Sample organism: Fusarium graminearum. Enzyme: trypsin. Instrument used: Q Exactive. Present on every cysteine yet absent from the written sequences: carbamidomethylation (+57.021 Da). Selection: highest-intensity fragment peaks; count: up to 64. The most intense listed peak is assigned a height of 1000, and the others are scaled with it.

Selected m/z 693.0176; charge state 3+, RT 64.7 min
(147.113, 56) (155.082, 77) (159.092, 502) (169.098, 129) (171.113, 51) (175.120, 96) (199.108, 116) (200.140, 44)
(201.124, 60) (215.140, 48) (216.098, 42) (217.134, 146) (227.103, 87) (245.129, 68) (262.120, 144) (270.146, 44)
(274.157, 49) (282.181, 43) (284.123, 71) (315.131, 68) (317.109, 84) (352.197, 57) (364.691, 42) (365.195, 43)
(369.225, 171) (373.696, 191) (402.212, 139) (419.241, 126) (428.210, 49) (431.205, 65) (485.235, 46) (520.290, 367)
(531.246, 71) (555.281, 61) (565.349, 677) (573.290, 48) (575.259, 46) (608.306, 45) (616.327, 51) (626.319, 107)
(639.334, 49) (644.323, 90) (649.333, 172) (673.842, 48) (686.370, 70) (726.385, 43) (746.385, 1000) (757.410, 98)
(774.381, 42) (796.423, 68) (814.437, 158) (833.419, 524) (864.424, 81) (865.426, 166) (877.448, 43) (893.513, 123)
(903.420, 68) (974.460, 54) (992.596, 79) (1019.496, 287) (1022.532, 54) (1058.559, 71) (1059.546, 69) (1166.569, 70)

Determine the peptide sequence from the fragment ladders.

Precursor record: m/z 693.0176 | charge 3+ | neutral mass 2076.031 Da.

With water plus a proton (19.018) as the starting point, the y ladder from the C-terminus reads:
y1 175.120: +156.102 = R
y3 419.241: +244.121 = maybe F + P, or L/I + M; order not shown
y4 520.290: +101.049 = T
y5 649.333: +129.043 = E
y6 746.385: +97.052 = P
y7 833.419: +87.034 = S
y8 1019.496: +186.077 = W
y9 1166.569: +147.073 = F
Delta mass, final y ion to intact peptide (MH+): 910.47 = residues not identified by this step

b ions in order from the N-terminus, measured from a proton (1.007):
b2 169.098: +168.091 = maybe A + P; order not shown
b3 270.146: +101.048 = T
b? 531.246: +261.100 = maybe F + N; order not shown
b? 644.323: +113.077 = L/I
b? 757.410: +113.087 = L/I
b? 814.437: +57.027 = G
b? 1058.559: +244.122 = maybe F + P, or L/I + M; order not shown

Across the two ladders, b 814.437 to the complement of y 1166.569: 97.04 = P

These singly charged ions give only part of the sequence: [gap 168.091]T[gap 261.100]LLGPFWSPET[gap 244.121]R. L is written for L/I.

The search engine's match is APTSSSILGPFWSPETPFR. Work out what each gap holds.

168.091 Da is AP, whose residues add up to 168.090.
261.100 Da is SSS, whose residues add up to 261.096.
244.121 Da is PF, whose residues add up to 244.121.
Whole peptide: calculated 2076.032 Da, measured 2076.031.

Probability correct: 99%
What each peak is:
int. GP 155.082
Imm-W 159.092
b2 169.098
int. LG 171.113
y1 175.120
int. PT 199.108
int. SI 201.124
int. PF-CO 217.134
int. PE 227.103
int. PF 245.129
b3 270.146
y6-H2O(2+) 364.691
y6(2+) 373.696
y3-NH3 402.212
y3 419.241
y4 520.290
b6 531.246
int. PTSSSI 573.290
b7-H2O 626.319
b7 644.323
y5 649.333
y6 746.385
b8 757.410
b9-H2O 796.423
b9 814.437
y7 833.419
y8 1019.496
b11 1058.559
y9 1166.569
Probable co-eluting peptide: FNIDAVNEAIVNTIPVPPR/3 at m/z 693.71, with b2 262.120, y3 369.225, y5 565.349, b7 774.381, b8 903.420, b9 974.460, y9 992.596